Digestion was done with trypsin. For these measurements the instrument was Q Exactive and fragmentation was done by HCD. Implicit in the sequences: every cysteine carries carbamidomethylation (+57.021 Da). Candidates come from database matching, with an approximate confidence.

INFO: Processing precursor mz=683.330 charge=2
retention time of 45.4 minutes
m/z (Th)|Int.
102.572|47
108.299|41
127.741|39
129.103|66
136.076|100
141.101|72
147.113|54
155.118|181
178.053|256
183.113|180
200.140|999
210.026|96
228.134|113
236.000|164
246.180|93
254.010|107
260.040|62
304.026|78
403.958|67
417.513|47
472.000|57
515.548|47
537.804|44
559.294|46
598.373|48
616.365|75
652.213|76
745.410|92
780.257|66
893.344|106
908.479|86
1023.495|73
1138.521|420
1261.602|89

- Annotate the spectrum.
  200.140 a2, 1138.521 y9, 228.134 b2, 136.076 imm. Y, 246.180 y2, 745.410 y6, 908.479 y7, 616.365 y5, 1023.495 y8, 129.103 y1-H2O, 147.113 y1

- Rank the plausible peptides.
  1. NIDDYEEQLVK (confidence 99%)

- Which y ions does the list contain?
  y1, y2, y5, y6, y7, y8 and y9.